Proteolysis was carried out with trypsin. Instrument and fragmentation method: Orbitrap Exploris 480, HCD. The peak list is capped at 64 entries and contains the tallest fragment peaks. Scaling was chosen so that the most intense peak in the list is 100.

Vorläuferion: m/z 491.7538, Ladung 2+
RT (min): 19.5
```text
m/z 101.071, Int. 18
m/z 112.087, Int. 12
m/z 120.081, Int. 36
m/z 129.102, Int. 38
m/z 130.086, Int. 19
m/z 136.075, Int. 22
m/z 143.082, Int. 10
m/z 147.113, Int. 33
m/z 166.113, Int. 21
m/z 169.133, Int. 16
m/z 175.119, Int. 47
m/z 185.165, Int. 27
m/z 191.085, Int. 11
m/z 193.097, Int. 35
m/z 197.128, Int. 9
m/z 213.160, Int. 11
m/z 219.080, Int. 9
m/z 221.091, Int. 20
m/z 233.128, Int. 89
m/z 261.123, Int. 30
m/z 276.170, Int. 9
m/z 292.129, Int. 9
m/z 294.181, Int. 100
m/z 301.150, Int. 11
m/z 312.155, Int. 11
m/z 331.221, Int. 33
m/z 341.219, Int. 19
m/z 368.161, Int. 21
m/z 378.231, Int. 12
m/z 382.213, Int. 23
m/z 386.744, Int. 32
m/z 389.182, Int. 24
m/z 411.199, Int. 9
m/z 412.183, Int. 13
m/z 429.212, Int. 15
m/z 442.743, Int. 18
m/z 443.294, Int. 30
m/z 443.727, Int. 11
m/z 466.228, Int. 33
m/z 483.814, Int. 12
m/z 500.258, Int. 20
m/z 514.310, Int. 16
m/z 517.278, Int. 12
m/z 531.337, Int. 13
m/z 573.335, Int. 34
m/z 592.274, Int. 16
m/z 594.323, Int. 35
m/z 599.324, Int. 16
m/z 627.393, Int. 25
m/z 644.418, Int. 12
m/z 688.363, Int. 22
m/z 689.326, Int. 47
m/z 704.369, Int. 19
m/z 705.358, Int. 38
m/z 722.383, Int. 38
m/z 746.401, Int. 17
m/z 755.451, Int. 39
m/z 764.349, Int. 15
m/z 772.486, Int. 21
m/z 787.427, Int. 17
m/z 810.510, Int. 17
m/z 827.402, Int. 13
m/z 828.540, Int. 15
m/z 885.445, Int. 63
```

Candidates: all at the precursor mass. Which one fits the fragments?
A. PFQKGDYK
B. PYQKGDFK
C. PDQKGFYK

Answer B: PYQKGDFK. Matched b and y ions per candidate: 2 for A, 10 for B and 2 for C.

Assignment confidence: 99%
Fragment annotation:
mz,ion
147.113,y1
294.181,y2
466.228,y4
594.323,y5
722.383,y6
885.445,y7
261.123,b2
389.182,b3
517.278,b4
689.326,b6
129.102,y1-H2O
130.086,y1-NH3
276.170,y2-H2O
704.369,y6-H2O
705.358,y6-NH3
233.128,a2
292.129,int(YQ)
301.150,int(KGD)
429.212,int(QKGD)
101.071,imm(Q)
120.081,imm(F)
136.075,imm(Y)